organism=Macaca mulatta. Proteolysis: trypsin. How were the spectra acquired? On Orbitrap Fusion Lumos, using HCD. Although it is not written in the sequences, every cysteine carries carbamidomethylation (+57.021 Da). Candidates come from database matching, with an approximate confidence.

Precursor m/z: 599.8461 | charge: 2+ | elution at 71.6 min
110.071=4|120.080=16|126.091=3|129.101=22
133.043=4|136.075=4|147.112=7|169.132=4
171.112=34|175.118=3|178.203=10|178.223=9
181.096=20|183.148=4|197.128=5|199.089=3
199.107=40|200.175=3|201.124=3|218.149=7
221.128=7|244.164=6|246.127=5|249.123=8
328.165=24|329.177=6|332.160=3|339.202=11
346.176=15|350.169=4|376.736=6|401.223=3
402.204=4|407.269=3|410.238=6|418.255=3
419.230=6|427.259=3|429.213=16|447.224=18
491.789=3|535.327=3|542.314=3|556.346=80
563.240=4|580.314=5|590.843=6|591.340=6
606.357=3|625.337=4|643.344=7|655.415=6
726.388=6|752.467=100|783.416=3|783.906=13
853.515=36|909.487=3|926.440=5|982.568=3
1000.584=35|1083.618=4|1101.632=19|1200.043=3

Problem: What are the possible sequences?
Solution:
* PTFTPVPIQAK	0.99

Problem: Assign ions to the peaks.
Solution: 120.080 (imm. F); 129.101 (y1-H2O+); 147.112 (y1+); 169.132 (internal PV-CO); 171.112 (a2+); 181.096 (b2-H2O+); 197.128 (internal PV); 199.107 (b2+); 201.124 (y2-NH3+); 218.149 (y2+); 221.128 (internal TF-CO); 249.123 (internal TF); 328.165 (b3-H2O+); 329.177 (y3-NH3+); 332.160 (internal TFT-H2O); 339.202 (internal PIQ); 346.176 (b3+); 350.169 (internal TFT); 376.736 (y7++); 410.238 (internal PIQA); 418.255 (y8-H2O++); 419.230 (a4+); 427.259 (y8++); 429.213 (b4-H2O+); 447.224 (b4+); 491.789 (y9-H2O++); 535.327 (internal PVPIQ); 542.314 (y10-H2O++); 556.346 (y5+); 590.843 (prec-H2O++); 591.340 (prec-NH3++); 606.357 (internal PVPIQA); 625.337 (b6-H2O+); 643.344 (b6+); 655.415 (y6+); 752.467 (y7+); 853.515 (y8+); 982.568 (y9-H2O+); 1000.584 (y9+); 1083.618 (y10-H2O+); 1101.632 (y10+)

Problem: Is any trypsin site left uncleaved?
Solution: Zero missed sites.